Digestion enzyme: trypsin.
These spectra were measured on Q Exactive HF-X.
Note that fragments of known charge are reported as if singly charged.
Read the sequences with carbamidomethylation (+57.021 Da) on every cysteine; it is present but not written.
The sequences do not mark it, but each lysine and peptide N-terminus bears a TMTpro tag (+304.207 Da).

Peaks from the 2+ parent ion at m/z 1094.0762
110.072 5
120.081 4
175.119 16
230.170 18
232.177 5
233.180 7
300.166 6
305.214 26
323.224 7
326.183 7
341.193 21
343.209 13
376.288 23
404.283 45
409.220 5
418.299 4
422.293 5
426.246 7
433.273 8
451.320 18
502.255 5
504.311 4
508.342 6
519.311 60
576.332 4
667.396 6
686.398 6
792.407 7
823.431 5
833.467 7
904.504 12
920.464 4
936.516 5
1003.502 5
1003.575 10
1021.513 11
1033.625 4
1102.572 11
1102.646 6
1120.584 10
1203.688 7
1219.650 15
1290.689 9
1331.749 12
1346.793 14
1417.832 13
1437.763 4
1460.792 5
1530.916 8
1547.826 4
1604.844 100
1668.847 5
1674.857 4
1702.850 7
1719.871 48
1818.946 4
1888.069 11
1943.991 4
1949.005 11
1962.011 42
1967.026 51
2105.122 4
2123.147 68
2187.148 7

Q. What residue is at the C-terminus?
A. R (arginine).

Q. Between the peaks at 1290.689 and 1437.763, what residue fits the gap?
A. They sit 147.074 apart, and that matches phenylalanine (F) (residue mass 147.068).

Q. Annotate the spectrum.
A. 175.119 is y1 +R; 343.209 is y3 +PA; 1668.847 is y15; 404.283 is b1 +V; 519.311 is b2 +N(+0.98); 576.332 is b3 +G; 792.407 is b5 +SE; 920.464 is b6 +Q; 1021.513 is b7 +T; 1120.584 is b8 +V; 1219.650 is b9 +V; 1290.689 is b10 +A; 1437.763 is b11 +F; 326.183 is y3-NH3; 426.246 is y4-CH4SO; 686.398 is y6-CH4SO; 833.467 is y7-CH4SO; 904.504 is y8-CH4SO; 1003.575 is y9-CH4SO; 1102.646 is y10-CH4SO; 1203.688 is y11-CH4SO; 1331.749 is y12-CH4SO; 1460.792 is y13-CH4SO; 1547.826 is y14-CH4SO; 1604.844 is y15-CH4SO; 1719.871 is y16-CH4SO; 1003.502 is b7-H2O; 1102.572 is b8-H2O; 376.288 is a1; 2187.148 is precursor; 120.081 is imm(F); 305.214 is tag ion

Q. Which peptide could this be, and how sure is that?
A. VN(+0.98)GSEQTVVAFFIM(+15.99)PAR
How sure: 99%

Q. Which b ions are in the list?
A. b1, b2, b3, b5, b6, b7, b8, b9, b10 and b11.